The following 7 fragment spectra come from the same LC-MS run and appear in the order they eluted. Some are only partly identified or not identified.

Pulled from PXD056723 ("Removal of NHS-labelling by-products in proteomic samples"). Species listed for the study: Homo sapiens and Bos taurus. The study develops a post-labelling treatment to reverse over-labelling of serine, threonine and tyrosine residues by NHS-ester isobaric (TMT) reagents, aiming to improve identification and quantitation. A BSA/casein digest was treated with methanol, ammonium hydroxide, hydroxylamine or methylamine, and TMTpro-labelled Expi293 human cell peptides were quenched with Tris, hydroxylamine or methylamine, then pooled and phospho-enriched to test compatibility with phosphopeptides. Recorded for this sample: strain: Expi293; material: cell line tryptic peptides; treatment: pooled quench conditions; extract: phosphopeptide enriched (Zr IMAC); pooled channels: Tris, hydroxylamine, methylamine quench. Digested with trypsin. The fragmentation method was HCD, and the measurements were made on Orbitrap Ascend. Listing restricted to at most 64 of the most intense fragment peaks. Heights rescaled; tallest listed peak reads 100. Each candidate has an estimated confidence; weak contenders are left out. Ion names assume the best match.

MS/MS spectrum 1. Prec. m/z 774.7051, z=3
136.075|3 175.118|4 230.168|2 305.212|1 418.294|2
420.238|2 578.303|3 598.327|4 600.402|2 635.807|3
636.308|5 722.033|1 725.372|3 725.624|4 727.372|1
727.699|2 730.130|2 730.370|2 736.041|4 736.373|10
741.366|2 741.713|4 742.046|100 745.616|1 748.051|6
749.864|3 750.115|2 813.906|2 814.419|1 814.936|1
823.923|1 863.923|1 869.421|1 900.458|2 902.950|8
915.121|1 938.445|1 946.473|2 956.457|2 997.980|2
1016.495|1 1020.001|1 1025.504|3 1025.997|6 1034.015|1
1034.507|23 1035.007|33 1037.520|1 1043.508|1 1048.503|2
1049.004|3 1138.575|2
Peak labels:
- y1+ +R, 175.118
- b1+ +[TMTpro]-D, 420.238
- b3+ +SA, 578.303
- b4+ +Y, 741.366
- b5+ +Q, 869.421
- b6+ +S, 956.457
- b11++, 813.906
- y6-H3PO4+, 598.327
- y14-H3PO4++, 823.923
- y16-H3PO4++, 902.950
- b6-H2O+, 938.445
- b14-H3PO4++, 946.473
- b16-H3PO4++, 1025.504
- precursor-H3PO4+++, 742.046
- imm(Y), 136.075
- tag ion, 305.212
- b16-H3PO4++ M+1, 1025.997
Call: [TMTpro]-DSAYQSITHYRPVS[Phospho]ASR - 80%; [TMTpro]-DSAYQSITHYRPVSAS[Phospho]R - 15%
These differ only in where the modification sits.

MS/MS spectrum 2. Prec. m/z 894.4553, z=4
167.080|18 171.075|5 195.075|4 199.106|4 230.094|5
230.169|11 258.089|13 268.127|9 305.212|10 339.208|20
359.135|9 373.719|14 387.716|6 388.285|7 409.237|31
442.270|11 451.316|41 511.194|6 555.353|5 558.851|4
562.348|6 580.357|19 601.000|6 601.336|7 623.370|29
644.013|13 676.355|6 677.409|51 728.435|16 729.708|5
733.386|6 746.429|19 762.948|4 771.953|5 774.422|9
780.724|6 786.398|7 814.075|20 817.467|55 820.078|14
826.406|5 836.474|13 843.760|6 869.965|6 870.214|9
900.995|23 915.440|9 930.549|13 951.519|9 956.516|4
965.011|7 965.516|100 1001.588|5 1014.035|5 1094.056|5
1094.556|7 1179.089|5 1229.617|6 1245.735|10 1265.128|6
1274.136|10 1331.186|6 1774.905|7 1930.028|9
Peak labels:
- y1+ +K[TMTpro], 451.316
- y2+ +E, 580.357
- y3+ +P, 677.409
- y3++, 339.208
- y5+ +AS[Phospho], 915.440
- b1+ +[TMTpro]-H, 442.270
- b2+ +I, 555.353
- b4++ +K[TMTpro]E, 558.851
- b5+ +E, 1245.735
- b5++, 623.370
- b7++ +PL, 728.435
- b8++ +S, 771.953
- b9++ +E, 836.474
- b10++ +E, 900.995
- b10+++, 601.000
- b11+ +E, 1930.028
- b11++, 965.516
- b11+++, 644.013
- b12++ +P, 1014.035
- b13++ +C[Carbamidomethyl], 1094.056
- b13+++, 729.708
- b17++, 1274.136
- y2-H2O+, 562.348
- y4-H3PO4+, 746.429
- y4-H3PO4++, 373.719
- y5-H3PO4+, 817.467
- y5-H3PO4++, 409.237
- y6-H3PO4+, 930.549
- y7-H3PO4+, 1001.588
- b8-H2O++, 762.948
- b11-H2O++, 956.516
- b15-H2O++, 1179.089
- b16-H2O++, 1229.617
- b17-H2O++, 1265.128
- precursor-H3PO4++++, 869.965
- internal PC[Carbamidomethyl]-CO, 230.094
- internal PC[Carbamidomethyl], 258.089
- internal PC[Carbamidomethyl]T, 359.135
- tag ion, 305.212
- b10+++ M+1, 601.336
- precursor-H3PO4++++ M+1, 870.214
- b13++ M+1, 1094.556
Call: [TMTpro]-HIK[TMTpro]EEPLSEEEPC[Carbamidomethyl]TSTAIAS[Phospho]PEK[TMTpro] - 99%

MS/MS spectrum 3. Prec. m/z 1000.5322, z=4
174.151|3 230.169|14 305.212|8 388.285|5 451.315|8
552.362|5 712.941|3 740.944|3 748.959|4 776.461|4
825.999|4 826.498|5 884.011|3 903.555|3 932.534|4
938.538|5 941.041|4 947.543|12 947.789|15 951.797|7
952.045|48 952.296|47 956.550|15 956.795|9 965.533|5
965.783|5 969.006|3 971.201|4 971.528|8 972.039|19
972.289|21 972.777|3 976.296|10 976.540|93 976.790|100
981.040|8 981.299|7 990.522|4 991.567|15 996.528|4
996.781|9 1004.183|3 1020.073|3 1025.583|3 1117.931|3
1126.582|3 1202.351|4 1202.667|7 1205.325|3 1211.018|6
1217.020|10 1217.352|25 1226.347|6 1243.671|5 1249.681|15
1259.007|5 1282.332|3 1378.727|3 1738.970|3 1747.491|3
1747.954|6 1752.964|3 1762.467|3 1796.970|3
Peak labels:
- y1+ +K[TMTpro], 451.315
- y2+ +T, 552.362
- y6+, 991.567
- y8++ +GK[TMTpro], 740.944
- y9++ +A, 776.461
- y10++ +V, 825.999
- b5-H3PO4++, 748.959
- b8-NH3++, 969.006
- tag ion, 305.212
- y10++ M+1, 826.498
Call: [TMTpro]-K[TMTpro]ES[Phospho]K[TMTpro]EEETS[Phospho]IDVAGK[TMTpro]PNEVTK[TMTpro] - 60%; [TMTpro]-K[TMTpro]ES[Phospho]K[TMTpro]EEET[Phospho]SIDVAGK[TMTpro]PNEVTK[TMTpro] - 25%
These differ only in where the modification sits.

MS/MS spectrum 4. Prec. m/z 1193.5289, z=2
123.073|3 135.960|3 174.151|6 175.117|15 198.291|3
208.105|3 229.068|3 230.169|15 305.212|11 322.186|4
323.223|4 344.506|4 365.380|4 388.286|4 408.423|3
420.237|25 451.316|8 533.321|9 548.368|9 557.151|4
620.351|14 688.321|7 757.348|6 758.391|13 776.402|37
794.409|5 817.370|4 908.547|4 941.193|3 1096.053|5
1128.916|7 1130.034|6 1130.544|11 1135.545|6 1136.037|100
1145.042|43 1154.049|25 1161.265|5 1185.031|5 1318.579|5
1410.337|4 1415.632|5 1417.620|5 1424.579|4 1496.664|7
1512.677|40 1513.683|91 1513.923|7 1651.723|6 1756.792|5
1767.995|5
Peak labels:
- y1+ +R, 175.117
- y2+ +F, 322.186
- y11+, 1318.579
- y12+ +P, 1415.632
- y13+ +P, 1512.677
- b1+ +[TMTpro]-D, 420.237
- b2+ +L, 533.321
- b3+ +S, 620.351
- b5-H3PO4+, 776.402
- tag ion, 305.212
Call: [TMTpro]-DLSSS[Phospho]PPGPYGQEMYAFR - 75%; [TMTpro]-DLSS[Phospho]SPPGPYGQEMYAFR - 15%
These differ only in where the modification sits.

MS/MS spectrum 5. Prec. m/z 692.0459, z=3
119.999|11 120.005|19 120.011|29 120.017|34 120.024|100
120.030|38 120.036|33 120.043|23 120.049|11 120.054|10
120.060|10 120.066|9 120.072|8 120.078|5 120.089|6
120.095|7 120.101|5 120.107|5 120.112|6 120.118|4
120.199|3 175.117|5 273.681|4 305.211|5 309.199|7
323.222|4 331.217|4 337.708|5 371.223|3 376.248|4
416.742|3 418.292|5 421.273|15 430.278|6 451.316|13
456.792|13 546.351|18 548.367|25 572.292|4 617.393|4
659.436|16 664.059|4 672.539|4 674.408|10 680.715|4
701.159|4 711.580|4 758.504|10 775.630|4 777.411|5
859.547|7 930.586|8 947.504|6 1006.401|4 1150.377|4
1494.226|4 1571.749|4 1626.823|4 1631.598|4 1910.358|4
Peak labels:
- y1+ +K[TMTpro], 451.316
- y2+ +P, 548.367
- b1+ +[TMTpro]-I, 418.292
- b2+ +Q, 546.351
- b3+ +I, 659.436
- b4+ +V, 758.504
- b5+ +T, 859.547
- b6+ +A, 930.586
- y3-H3PO4+, 617.393
- y3-H3PO4++, 309.199
- y4-H3PO4+, 674.408
- y4-H3PO4++, 337.708
- y6-H3PO4++, 416.742
- y7-H3PO4+, 947.504
- internal VTAV, 371.223
- tag ion, 305.211
Call: [TMTpro]-IQIVTAVDASGS[Phospho]PK[TMTpro] - 99%

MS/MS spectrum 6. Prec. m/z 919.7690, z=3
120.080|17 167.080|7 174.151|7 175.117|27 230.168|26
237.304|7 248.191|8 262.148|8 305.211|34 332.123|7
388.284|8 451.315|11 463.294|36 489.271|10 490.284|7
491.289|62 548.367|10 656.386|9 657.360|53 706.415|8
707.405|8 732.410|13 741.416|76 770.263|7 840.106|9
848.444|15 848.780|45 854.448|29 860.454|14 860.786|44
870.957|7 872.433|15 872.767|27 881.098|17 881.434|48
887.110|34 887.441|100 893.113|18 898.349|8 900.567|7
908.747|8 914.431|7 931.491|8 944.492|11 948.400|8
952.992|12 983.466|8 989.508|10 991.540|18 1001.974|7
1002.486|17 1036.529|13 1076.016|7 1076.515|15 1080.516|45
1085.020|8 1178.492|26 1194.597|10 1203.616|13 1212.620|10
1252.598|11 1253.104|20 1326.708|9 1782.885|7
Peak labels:
- y1+ +R, 175.117
- y2+ +S, 262.148
- y4+ +NL, 489.271
- y6+ +PA, 657.360
- y10+, 1178.492
- b1+ +[TMTpro]-W, 491.289
- b6++, 656.386
- y9-H3PO4+, 983.466
- y10-H3PO4+, 1080.516
- y17-H3PO4++, 1085.020
- b8-H3PO4++, 741.416
- b12-H3PO4++, 1001.974
- a1+, 463.294
- precursor-H3PO4+++, 887.110
- imm(F), 120.080
- tag ion, 305.211
- precursor-H3PO4+++ M+1, 887.441
Call: [TMTpro]-WPFSGK[TMTpro]TS[Phospho]PPC[Carbamidomethyl]S[Phospho]PANLSR - 85%

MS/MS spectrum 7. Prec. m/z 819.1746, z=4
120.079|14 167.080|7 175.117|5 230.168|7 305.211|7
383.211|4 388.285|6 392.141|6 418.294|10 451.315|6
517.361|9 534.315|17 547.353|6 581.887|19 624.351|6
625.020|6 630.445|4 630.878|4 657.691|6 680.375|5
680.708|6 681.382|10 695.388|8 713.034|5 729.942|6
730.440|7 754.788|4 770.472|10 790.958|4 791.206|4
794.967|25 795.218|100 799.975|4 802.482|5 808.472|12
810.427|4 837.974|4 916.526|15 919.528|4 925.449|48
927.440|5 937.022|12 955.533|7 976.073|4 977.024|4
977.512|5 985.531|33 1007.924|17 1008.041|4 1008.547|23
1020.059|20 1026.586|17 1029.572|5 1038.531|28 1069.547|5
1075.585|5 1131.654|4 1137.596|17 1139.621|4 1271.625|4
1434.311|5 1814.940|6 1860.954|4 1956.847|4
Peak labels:
- y1+ +R, 175.117
- y3+ +HA, 383.211
- y5+ +QI, 624.351
- y6+ +A, 695.388
- y7+ +L, 808.472
- y8+ +F, 955.533
- y10++ +K[TMTpro]A, 729.942
- y12++ +SE, 837.974
- y14++ +PT, 937.022
- y14+++, 625.020
- y16+++ +PS[Phospho], 713.034
- b2+ +[TMTpro]-TQ, 534.315
- b3+ +F, 681.382
- b4+ +E, 810.427
- b5+ +D, 925.449
- b6+ +L, 1038.531
- b7+ +V, 1137.596
- y16-H3PO4++, 1020.059
- b14-H3PO4++, 1075.585
- internal FED, 392.141
- imm(F), 120.079
- tag ion, 305.211
- y10++ M+1, 730.440
Call: [TMTpro]-TQFEDLVPS[Phospho]PTSEK[TMTpro]AFLAQIHAR - 98%